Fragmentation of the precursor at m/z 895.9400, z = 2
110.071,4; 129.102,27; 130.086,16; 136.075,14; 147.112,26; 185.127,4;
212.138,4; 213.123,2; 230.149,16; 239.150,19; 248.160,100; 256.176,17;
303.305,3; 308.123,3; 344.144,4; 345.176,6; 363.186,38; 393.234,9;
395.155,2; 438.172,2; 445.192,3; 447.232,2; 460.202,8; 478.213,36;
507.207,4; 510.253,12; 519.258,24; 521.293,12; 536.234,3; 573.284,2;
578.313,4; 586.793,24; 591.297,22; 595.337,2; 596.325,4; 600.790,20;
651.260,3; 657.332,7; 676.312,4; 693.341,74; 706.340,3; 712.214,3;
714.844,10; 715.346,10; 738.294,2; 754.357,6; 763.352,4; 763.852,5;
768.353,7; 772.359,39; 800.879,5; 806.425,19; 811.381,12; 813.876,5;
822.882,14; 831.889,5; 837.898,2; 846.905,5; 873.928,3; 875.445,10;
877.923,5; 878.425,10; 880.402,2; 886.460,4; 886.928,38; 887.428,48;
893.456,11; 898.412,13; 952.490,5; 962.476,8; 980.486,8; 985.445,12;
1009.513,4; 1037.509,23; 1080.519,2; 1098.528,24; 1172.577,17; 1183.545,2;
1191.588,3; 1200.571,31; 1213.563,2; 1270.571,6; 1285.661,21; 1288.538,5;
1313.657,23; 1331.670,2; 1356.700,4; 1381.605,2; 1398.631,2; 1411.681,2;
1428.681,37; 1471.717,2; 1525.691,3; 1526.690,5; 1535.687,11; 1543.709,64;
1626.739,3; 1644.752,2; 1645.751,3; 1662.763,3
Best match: VRHQGDLSSGYLDDTK
ID confidence: probable
Formula: C75H119N23O28; Intensity explained: 90%; Backbone bonds with an ion: 14 of 15; Protein match: TRAF-type zinc finger domain-containing protein 1 (TRAFD1, O14545); Position in protein: 423-438; Taxon: Homo sapiens; Precursor neutral mass: 1789.865 Da
Labelled peaks:
mz,ion
110.071,imm H
129.102,y1-H2O
130.086,y1-NH3
136.075,imm Y
147.112,y1
230.149,y2-H2O
239.150,b2-NH3
248.160,y2
256.176,b2
308.123,SGY internal
344.144,LDD internal
345.176,y3-H2O
363.186,y3
393.234,b3
395.155,SSGY internal
438.172,HQGD internal
445.192,LDDT internal
447.232,b8 2+
460.202,y4-H2O
478.213,y4
507.207,YLDD internal
510.253,b10-H2O 2+
519.258,b10 2+
521.293,b4
573.284,y5-H2O
578.313,b5
591.297,y5
600.790,b11 2+
657.332,b12 2+
676.312,b6-NH3
693.341,b6
714.844,b13 2+
715.346,b13 2+ isotope
754.357,y6
763.352,b14-H2O 2+
763.852,b14-NH3 2+
768.353,y14 2+
772.359,b14 2+
806.425,b7
811.381,y7
813.876,b15-H2O 2+
822.882,b15 2+
875.445,b8-H2O
880.402,y8-H2O
886.928,precursor-H2O 2+
887.428,precursor-NH3 2+
893.456,b8
898.412,y8
952.490,a9
962.476,b9-H2O
980.486,b9
985.445,y9
1009.513,a10
1037.509,b10
1080.519,y10-H2O
1098.528,y10
1172.577,a11
1183.545,b11-NH3
1200.571,b11
1213.563,y11
1270.571,y12
1285.661,a12
1313.657,b12
1381.605,y13-NH3
1398.631,y13
1428.681,b13
1525.691,b14-H2O
1526.690,b14-NH3
1535.687,y14
1543.709,b14
1626.739,b15-H2O
1644.752,b15

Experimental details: The sample was obtained from Homo sapiens. enzyme=trypsin. Fragmentation was done with HCD.